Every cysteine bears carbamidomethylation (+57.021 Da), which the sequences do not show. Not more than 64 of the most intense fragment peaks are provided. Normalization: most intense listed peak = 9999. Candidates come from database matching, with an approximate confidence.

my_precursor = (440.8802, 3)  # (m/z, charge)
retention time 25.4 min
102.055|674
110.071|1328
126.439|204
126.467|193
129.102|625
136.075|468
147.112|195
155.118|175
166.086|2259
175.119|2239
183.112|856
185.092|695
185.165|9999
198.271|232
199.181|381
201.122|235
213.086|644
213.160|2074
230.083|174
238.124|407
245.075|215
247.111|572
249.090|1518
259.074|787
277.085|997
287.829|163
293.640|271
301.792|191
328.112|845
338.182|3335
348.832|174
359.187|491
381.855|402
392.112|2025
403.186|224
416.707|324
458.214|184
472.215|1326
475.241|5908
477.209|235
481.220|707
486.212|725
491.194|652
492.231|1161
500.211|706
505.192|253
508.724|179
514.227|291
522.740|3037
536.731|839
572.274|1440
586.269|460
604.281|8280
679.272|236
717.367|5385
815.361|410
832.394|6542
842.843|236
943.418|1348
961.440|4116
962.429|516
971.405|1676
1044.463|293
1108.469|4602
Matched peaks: 175.119 y1+ +R, 338.182 y2+ +Y, 475.241 y3+ +H, 238.124 y3++, 604.281 y4+ +E, 717.367 y5+ +I, 359.187 y5++, 832.394 y6+ +D, 961.440 y7+ +E, 481.220 y7++, 1108.469 y8+ +M(+15.99), 403.186 y9+++ +V, 213.160 b2+ +LV, 492.231 b8++, 458.214 y3-NH3+, 586.269 y4-H2O+, 293.640 y4-H2O++, 815.361 y6-NH3+, 943.418 y7-H2O+, 472.215 y7-H2O++, 185.165 a2+, 245.075 ED internal, 247.111 VM(+15.99) internal, 249.090 M(+15.99)E-CO internal, 259.074 M(+15.99)E-H2O internal, 277.085 M(+15.99)E internal, 392.112 M(+15.99)ED internal, 505.192 M(+15.99)EDI internal, 102.055 imm E, 110.071 imm H, 136.075 imm Y
Top candidate: LVM(+15.99)EDIEHYR, very high, 99%
Modified residues: oxidation on M3 | Formula: C57H89N15O19S | Monoisotopic mass: 1319.6180 Da | Error: +0.6 ppm | Share of listed intensity explained: 77% | From protein: Septin-type G domain-containing protein (SMACR_06002, A0A8S8ZEW2) | Protein positions: 184-193 | Order not shown by the fragments: none

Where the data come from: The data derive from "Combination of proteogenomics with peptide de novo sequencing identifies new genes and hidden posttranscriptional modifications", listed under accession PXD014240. The biological material was derived from Sordaria macrospora. Recorded for this sample: strain: R19027 (wild type); genotype: wild type; genome: PRJNA391581; material: mycelium; time: 7 days; medium: BMM liquid medium; method: trypsin digestion, pH 8. The protease here was trypsin.